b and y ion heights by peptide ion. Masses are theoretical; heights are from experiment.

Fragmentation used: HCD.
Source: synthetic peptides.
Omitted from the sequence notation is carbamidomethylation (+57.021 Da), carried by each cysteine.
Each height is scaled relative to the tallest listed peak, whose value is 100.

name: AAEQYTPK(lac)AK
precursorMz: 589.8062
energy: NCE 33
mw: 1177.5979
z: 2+
masses: [143.081, 147.113, 218.150, 272.124, 308.687, 390.219, 400.183, 418.266, 454.248, 515.319, 563.246, 616.366, 664.294, 779.430, 907.488, 961.463, 1036.531, 1107.568]
heights: [27.17, 4.55, 5.69, 10.22, 1.19, 0.26, 4.39, 7.65, 0.98, 100.00, 1.99, 38.48, 1.17, 45.68, 17.16, 0.37, 10.81, 0.79]
ion: ["b(2)+", "y(1)+", "y(2)+", "b(3)+", "y(5)++", "y(6)++", "b(4)+", "y(3)+", "y(7)++", "y(4)+", "b(5)+", "y(5)+", "b(6)+", "y(6)+", "y(7)+", "b(8)+", "y(8)+", "y(9)+"]

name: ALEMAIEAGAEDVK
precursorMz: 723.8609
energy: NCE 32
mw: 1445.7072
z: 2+
masses: [147.113, 246.181, 314.171, 361.208, 445.212, 490.251, 516.249, 561.288, 618.309, 629.333, 631.800, 689.346, 818.389, 931.473, 1002.510, 1133.551]
heights: [88.09, 19.43, 82.57, 33.01, 38.13, 16.89, 38.40, 62.55, 72.71, 20.03, 11.09, 66.50, 100.00, 79.93, 47.73, 38.23]
ion: ["y(1)+", "y(2)+", "b(3)+", "y(3)+", "b(4)+", "y(4)+", "b(5)+", "y(5)+", "y(6)+", "b(6)+", "y(12)++", "y(7)+", "y(8)+", "y(9)+", "y(10)+", "y(11)+"]

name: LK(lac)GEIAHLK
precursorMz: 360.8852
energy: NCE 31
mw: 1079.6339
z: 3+
masses: [147.113, 199.132, 234.650, 260.197, 307.181, 314.207, 371.229, 384.224, 397.256, 411.229, 468.293, 484.282, 500.271, 581.377, 613.356, 684.393, 710.420, 767.441]
heights: [100.00, 4.47, 6.53, 22.84, 1.48, 14.79, 13.67, 12.68, 14.45, 3.67, 28.30, 17.15, 11.36, 15.34, 3.51, 2.28, 3.55, 5.78]
ion: ["y(1)+", "y(3)++", "y(4)++", "y(2)+", "b(5)++", "b(2)+", "b(3)+", "y(7)++", "y(3)+", "b(7)++", "y(4)+", "y(8)++", "b(4)+", "y(5)+", "b(5)+", "b(6)+", "y(6)+", "y(7)+"]

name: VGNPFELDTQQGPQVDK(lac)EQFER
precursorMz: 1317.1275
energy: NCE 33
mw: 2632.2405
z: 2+
masses: [175.119, 271.140, 304.162, 451.230, 515.261, 579.289, 644.304, 708.331, 757.388, 872.415, 908.447, 1023.474, 1122.543, 1347.654, 1404.675, 1532.734, 1660.792, 1761.840, 1876.867]
heights: [41.26, 24.84, 12.47, 20.46, 9.06, 37.67, 18.33, 27.95, 11.10, 12.83, 58.98, 62.94, 12.08, 63.87, 100.00, 31.20, 10.50, 27.66, 18.87]
ion: ["y(1)+", "b(3)+", "y(2)+", "y(3)+", "b(5)+", "y(4)+", "b(6)+", "y(5)+", "b(7)+", "b(8)+", "y(6)+", "y(7)+", "y(8)+", "y(10)+", "y(11)+", "y(12)+", "y(13)+", "y(14)+", "y(15)+"]

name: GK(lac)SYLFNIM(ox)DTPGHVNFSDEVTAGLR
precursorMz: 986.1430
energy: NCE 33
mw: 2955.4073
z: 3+
masses: [173.092, 175.119, 258.145, 288.203, 311.166, 345.177, 345.224, 416.262, 508.240, 517.309, 616.378, 621.324, 722.863, 745.420, 751.373, 768.393, 799.900, 850.424, 860.447, 907.937, 947.479, 981.455, 1037.997, 1094.548, 1095.018, 1142.555, 1168.552, 1208.591, 1225.094, 1306.602, 1306.626, 1307.659, 1350.142, 1444.718, 1501.739, 1598.792, 1699.840, 1814.867]
heights: [3.65, 30.79, 100.00, 9.28, 4.42, 78.17, 17.43, 15.76, 7.47, 24.52, 14.60, 6.67, 17.85, 39.94, 7.16, 3.96, 72.12, 52.15, 14.73, 10.27, 37.08, 29.44, 15.14, 40.11, 20.18, 7.51, 36.74, 95.65, 16.60, 7.28, 7.28, 68.60, 10.13, 12.83, 19.14, 86.38, 15.75, 8.43]
ion: ["b(3)++", "y(1)+", "b(2)+", "y(2)+", "b(5)++", "b(3)+", "y(3)+", "y(4)+", "b(4)+", "y(5)+", "y(6)+", "b(5)+", "y(13)++", "y(7)+", "y(14)++", "b(6)+", "y(15)++", "y(16)++", "y(8)+", "y(17)++", "y(9)+", "y(18)++", "y(19)++", "y(10)+", "y(20)++", "b(9)+", "y(21)++", "y(11)+", "y(22)++", "b(23)++", "y(23)++", "y(12)+", "y(24)++", "y(13)+", "y(14)+", "y(15)+", "y(16)+", "y(17)+"]

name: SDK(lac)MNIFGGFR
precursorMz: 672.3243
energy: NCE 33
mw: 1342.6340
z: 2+
masses: [175.119, 203.066, 322.187, 379.209, 403.182, 436.230, 471.237, 534.223, 571.295, 583.299, 648.266, 696.383, 761.350, 810.426, 941.466, 1141.582]
heights: [16.38, 4.79, 2.49, 7.18, 75.05, 37.92, 1.70, 3.62, 1.13, 79.30, 4.38, 34.72, 4.32, 100.00, 79.98, 11.84]
ion: ["y(1)+", "b(2)+", "y(2)+", "y(3)+", "b(3)+", "y(4)+", "y(8)++", "b(4)+", "y(9)++", "y(5)+", "b(5)+", "y(6)+", "b(6)+", "y(7)+", "y(8)+", "y(9)+"]

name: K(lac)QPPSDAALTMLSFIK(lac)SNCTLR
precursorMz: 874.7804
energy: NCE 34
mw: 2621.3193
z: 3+
masses: [175.119, 288.203, 329.182, 434.214, 490.756, 541.280, 796.384, 867.421, 980.505, 980.508, 1081.552, 1412.709]
heights: [100.00, 27.78, 96.09, 60.55, 25.68, 52.10, 37.11, 83.98, 31.01, 31.01, 20.70, 19.48]
ion: ["y(1)+", "y(2)+", "b(2)+", "b(8)++", "b(9)++", "b(10)++", "b(7)+", "b(8)+", "b(9)+", "b(17)++", "b(10)+", "b(13)+"]

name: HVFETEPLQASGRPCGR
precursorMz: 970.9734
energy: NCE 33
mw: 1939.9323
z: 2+
masses: [175.119, 237.135, 384.203, 489.224, 513.246, 599.809, 714.854, 743.336, 789.378, 852.910, 902.444, 1198.611]
heights: [10.31, 100.00, 19.29, 40.99, 22.80, 40.16, 18.27, 34.94, 20.96, 44.87, 22.92, 39.18]
ion: ["y(1)+", "b(2)+", "b(3)+", "y(4)+", "b(4)+", "y(11)++", "y(13)++", "b(6)+", "y(7)+", "y(15)++", "y(16)++", "y(11)+"]